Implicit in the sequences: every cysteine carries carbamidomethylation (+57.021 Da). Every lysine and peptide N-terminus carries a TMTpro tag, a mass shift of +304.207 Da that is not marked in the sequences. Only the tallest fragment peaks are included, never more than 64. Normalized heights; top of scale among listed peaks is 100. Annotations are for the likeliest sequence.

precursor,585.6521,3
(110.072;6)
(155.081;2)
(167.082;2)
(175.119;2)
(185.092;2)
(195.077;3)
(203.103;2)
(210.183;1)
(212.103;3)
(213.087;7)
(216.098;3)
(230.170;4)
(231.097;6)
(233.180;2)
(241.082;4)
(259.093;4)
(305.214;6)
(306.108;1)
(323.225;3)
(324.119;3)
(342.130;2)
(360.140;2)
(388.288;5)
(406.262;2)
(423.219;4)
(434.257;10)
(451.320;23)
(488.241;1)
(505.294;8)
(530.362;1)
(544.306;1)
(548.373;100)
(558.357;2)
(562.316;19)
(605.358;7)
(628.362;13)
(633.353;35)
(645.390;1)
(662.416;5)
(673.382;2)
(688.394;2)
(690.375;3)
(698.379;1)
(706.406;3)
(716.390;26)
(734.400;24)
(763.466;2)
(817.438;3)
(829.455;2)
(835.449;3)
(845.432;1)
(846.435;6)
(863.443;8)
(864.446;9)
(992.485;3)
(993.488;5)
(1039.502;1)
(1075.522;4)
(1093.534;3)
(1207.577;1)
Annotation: internal TE-CO at 203.10, internal NP at 212.10, internal TE-H2O at 213.09, internal TN at 216.10, internal TE at 231.10, internal EE-H2O at 241.08, internal EE at 259.09, cleaved tag at 305.21, internal TEE-H2O at 342.13, internal TEE at 360.14, a1 at 406.26, b1 at 434.26, y1 at 451.32, b2 at 505.29, y2-H2O at 530.36, b3-H2O at 544.31, y2 at 548.37, b3 at 562.32, a4 at 605.36, b4 at 633.35, y3-NH3 at 645.39, y3 at 662.42, a5 at 706.41, b5-H2O at 716.39, b5 at 734.40, y4 at 763.47, a6 at 835.45, b6-H2O at 845.43, b6 at 863.44, b7 at 992.49, b8-H2O at 1075.52, b8 at 1093.53, b9 at 1207.58
Candidate sequences:
* EAGATEETNPK, probability 99%
Modified residues: only the fixed ones; Elemental formula: C62[13C]14H125N15[15N]4O27; Calculated mass: 1753.9343 Da; Precursor error: +0.1 ppm; Protein: Nucleosome assembly protein 1-like 4 isoform X1 (NAP1L4, A0A9F2QX89); Location: 148-158; Protein's organism: Python bivittatus; Measured neutral mass: 1753.934 Da; Residues the ladder does not order: none

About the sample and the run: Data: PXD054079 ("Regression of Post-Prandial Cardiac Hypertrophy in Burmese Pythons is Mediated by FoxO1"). Sample: Python bivittatus. Sample conditions: material: heart ventricle tissue; mixed: pooled feeding timepoints (TMT multiplex). The protease used was trypsin. Instrument: Q Exactive HF-X. Fragment m/z values are singly charged equivalents where a charge could be assigned, and as recorded otherwise.